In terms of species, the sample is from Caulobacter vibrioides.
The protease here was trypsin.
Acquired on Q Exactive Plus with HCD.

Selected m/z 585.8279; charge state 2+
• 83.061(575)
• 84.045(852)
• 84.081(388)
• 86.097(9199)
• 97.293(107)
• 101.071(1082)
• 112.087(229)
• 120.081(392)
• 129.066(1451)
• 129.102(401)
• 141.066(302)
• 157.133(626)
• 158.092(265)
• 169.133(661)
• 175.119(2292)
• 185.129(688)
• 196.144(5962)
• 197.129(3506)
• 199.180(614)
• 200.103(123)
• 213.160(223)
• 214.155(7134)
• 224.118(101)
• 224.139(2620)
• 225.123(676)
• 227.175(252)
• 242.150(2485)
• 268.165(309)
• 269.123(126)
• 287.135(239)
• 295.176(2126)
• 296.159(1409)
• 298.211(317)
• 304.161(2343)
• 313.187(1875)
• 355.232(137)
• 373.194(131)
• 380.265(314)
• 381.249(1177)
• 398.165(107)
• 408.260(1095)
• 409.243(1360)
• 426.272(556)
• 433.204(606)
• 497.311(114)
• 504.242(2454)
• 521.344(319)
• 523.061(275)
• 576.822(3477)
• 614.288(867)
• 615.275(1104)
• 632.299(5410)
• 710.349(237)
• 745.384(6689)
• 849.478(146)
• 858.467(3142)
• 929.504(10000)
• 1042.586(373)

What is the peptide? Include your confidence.
1. QIALIQAEER (0.99)

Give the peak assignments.
mz,ion
175.119,y1
304.161,y2
433.204,y3
504.242,y4
632.299,y5
745.384,y6
373.194,y6^2
858.467,y7
929.504,y8
1042.586,y9
242.150,b2
313.187,b3
426.272,b4
158.092,y1-NH3
287.135,y2-NH3
614.288,y5-H2O
615.275,y5-NH3
224.139,b2-H2O
225.123,b2-NH3
295.176,b3-H2O
296.159,b3-NH3
408.260,b4-H2O
409.243,b4-NH3
521.344,b5-H2O
849.478,b8-H2O
101.071,a1
214.155,a2
576.822,precursor-H2O^2
157.133,int. IA-CO
185.129,int. IA
199.180,int. LI-CO
200.103,int. QA
227.175,int. LI
298.211,int. IAL
355.232,int. LIQ
84.045,imm E-H2O
86.097,imm L/I
112.087,imm R-NH3

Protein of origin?
Intermediate filament-like cell shape determinant creS (creS, A0A0H3CD98), residues 100 to 109.